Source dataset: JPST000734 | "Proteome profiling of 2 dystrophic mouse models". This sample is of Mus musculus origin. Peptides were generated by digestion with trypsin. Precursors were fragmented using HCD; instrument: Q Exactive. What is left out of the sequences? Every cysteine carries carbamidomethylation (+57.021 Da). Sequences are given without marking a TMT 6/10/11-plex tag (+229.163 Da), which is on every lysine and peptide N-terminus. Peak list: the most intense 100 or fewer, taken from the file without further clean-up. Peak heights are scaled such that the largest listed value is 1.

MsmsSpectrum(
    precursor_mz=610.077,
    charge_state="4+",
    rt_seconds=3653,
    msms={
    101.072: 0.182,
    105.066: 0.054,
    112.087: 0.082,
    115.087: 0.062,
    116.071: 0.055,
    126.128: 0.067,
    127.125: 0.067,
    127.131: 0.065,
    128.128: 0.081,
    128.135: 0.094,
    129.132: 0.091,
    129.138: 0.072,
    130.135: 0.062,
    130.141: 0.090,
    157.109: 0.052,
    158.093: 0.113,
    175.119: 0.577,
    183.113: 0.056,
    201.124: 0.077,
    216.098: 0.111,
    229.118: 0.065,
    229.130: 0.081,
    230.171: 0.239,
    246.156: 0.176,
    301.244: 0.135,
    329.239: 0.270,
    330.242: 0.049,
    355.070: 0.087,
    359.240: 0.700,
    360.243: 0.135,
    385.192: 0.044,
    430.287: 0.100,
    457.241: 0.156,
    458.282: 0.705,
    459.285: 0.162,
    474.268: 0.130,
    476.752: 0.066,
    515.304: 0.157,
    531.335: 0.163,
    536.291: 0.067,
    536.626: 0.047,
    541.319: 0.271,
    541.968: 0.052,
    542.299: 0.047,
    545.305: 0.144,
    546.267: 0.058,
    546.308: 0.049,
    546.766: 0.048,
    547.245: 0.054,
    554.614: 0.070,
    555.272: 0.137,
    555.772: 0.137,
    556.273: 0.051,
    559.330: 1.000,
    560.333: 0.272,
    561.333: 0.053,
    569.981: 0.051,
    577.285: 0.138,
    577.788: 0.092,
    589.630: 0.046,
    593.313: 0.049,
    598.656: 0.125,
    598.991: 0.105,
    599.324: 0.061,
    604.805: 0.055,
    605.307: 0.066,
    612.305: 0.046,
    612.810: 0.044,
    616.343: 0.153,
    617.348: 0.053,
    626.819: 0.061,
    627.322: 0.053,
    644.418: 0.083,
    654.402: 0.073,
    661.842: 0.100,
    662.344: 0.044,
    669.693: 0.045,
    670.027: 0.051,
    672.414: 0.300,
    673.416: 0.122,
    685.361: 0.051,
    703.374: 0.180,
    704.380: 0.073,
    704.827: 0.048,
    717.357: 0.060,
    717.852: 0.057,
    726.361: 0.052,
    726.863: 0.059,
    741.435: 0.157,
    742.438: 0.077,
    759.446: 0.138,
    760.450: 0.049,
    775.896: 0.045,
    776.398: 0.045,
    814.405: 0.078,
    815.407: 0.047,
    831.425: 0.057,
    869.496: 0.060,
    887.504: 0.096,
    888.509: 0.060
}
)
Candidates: no confident match
Neutral mass: 2436.279 Da